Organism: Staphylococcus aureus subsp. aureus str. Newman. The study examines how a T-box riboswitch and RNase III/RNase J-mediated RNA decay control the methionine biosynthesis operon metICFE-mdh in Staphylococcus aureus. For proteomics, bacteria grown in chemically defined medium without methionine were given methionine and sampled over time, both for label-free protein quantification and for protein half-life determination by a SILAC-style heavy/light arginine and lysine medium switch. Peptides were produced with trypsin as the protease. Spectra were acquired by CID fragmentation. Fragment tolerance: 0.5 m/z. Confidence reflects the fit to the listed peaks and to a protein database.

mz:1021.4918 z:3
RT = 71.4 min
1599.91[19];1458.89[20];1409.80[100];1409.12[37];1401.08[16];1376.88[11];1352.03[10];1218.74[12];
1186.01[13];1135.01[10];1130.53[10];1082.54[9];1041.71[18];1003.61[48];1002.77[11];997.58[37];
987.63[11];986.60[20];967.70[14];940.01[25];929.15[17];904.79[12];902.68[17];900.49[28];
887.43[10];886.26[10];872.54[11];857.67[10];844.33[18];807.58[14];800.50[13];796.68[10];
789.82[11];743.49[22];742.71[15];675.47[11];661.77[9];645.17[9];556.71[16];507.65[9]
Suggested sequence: RGVEYHSANPPLYDSSTFHQTSLGGDVK
Est. probability: 0.99
Mods: none
Chemical formula: C134H200N38O45
Monoisotopic mass: 3061.4530 Da
Mass error: +0.2 ppm
Matched intensity: 51%
Backbone bonds with an ion: 13 of 27
Species: Staphylococcus aureus
Neutral mass: 3061.454 Da
Matched peaks:
1599.91[19] (b14);1458.89[20] (b27(2+));1409.80[100] (?);1409.12[37] (b26(2+));1401.08[16] (?);1376.88[11] (y13);1352.03[10] (b25(2+));1218.74[12] (?);
1186.01[13] (?);1135.01[10] (?);1130.53[10] (?);1082.54[9] (?);1041.71[18] (y10);1003.61[48] (?);1002.77[11] (b18-H2O(2+));997.58[37] (b9-NH3);
987.63[11] (?);986.60[20] (a9);967.70[14] (?);940.01[25] (b26(3+));929.15[17] (b17-H2O(2+));904.79[12] (y9);902.68[17] (?);900.49[28] (b8);
887.43[10] (?);886.26[10] (?);872.54[11] (a8);857.67[10] (?);844.33[18] (b15(2+));807.58[14] (?);800.50[13] (b14(2+));796.68[10] (?);
789.82[11] (y15(2+));743.49[22] (?);742.71[15] (b6);675.47[11] (y7);661.77[9] (b12(2+));645.17[9] (?);556.71[16] (b10(2+));507.65[9] (?)